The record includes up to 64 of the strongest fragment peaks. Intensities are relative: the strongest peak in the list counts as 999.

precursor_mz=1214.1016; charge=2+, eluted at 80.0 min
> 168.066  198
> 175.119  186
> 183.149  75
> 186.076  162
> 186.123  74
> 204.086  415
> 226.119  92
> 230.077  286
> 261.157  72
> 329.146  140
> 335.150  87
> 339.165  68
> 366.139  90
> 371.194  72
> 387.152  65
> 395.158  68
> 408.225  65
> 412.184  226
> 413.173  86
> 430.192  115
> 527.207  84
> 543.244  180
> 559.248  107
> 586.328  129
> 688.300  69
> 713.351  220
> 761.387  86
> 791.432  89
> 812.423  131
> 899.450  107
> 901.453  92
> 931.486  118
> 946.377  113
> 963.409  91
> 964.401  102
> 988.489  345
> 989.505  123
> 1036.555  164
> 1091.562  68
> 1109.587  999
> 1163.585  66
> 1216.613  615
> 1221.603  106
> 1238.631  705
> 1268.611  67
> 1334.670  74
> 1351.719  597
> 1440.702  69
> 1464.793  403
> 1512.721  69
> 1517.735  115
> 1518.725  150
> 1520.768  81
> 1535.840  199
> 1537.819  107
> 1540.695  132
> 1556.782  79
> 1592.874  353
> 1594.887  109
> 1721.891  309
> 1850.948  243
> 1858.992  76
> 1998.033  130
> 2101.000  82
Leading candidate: DNVTFEEGALIEPLSVGIHAC(cam)R
Reliability: very strong
Modifications: carbamidomethylation on C21
Elemental formula: C105H167N29O35S
Calculated monoisotopic mass: 2426.1900 Da
Precursor error: -0.6 ppm
Cleavages seen: 17 of 21
Precursor neutral mass: 2426.189 Da
Stretches of unproven order: D1-N2, P13-L14, G17-I18, H19-A20
Peak annotations:
  175.119 y1
  335.150 y2
  543.244 y4
  713.351 y6
  812.423 y7
  899.450 y8
  1109.587 y10
  1238.631 y11
  1351.719 y12
  1464.793 y13
  1535.840 y14
  1592.874 y15
  1721.891 y16
  1850.948 y17
  1998.033 y18
  230.077 b2
  329.146 b3
  430.192 b4
  963.409 b9
  1091.562 y10-H2O
  1221.603 y11-NH3
  1334.670 y12-NH3
  412.184 b4-H2O
  413.173 b4-NH3
  559.248 b5-H2O
  688.300 b6-H2O
  946.377 b9-NH3
  371.194 internal EGAL
  387.152 internal EEGA

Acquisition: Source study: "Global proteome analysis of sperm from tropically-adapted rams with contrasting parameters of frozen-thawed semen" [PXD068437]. This sample is of Ovis aries origin. Experimental condition: strain: hair sheep. Proteins were cut into peptides with trypsin. Which instrument? Q Exactive Plus.